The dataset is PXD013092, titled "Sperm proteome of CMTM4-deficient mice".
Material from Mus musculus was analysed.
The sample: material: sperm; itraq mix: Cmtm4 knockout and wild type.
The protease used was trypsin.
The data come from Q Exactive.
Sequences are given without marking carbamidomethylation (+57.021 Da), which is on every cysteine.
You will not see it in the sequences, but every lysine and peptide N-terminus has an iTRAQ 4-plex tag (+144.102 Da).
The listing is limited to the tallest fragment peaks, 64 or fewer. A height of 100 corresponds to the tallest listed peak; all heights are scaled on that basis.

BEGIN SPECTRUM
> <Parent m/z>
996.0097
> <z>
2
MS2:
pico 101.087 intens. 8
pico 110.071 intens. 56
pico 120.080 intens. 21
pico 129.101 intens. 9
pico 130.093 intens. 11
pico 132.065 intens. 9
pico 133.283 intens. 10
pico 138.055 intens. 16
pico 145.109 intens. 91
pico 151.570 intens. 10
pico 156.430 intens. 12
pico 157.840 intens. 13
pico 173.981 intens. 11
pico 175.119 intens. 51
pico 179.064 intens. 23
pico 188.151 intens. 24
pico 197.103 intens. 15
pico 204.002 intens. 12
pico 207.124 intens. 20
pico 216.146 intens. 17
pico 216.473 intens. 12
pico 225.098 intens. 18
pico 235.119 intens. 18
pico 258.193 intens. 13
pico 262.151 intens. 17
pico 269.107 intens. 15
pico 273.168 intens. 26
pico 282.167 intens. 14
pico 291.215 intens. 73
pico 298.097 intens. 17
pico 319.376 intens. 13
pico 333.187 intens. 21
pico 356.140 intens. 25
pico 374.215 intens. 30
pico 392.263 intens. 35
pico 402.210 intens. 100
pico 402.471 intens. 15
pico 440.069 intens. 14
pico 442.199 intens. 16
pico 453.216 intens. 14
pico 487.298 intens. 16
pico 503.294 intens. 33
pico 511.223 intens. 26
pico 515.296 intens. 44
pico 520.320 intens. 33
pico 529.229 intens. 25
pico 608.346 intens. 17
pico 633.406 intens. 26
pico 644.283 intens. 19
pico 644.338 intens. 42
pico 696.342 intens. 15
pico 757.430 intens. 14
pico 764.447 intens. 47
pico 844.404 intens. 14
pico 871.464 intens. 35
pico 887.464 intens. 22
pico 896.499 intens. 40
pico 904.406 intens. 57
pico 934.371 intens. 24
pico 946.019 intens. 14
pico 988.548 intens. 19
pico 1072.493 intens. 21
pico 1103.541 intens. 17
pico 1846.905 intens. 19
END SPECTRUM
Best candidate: HCSLFDVSHMLQTK
Reliability: almost certain, 99%
Modified residues: only the fixed ones
Molecular formula: C81[13C]6H139N23[15N]2O24S2
Matched intensity: 39%
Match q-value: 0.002
Source protein: Aminomethyltransferase, mitochondrial (Amt, Q8CFA2)
Position in protein: 75-88
Observed mass: 1990.005 Da
Order not fixed by the main ion series: L4-D6, S8-H9
Labelled peaks:
110.07,immonium H
120.08,immonium F
145.11,intact tag
282.17,b1
291.22,y1
356.14,SHM internal
392.26,y2
442.20,b2
503.29,y3-NH3
511.22,b3-H2O
520.32,y3
529.23,b3
633.41,y4
764.45,y5
904.41,b6
988.55,y7
1072.49,b8-H2O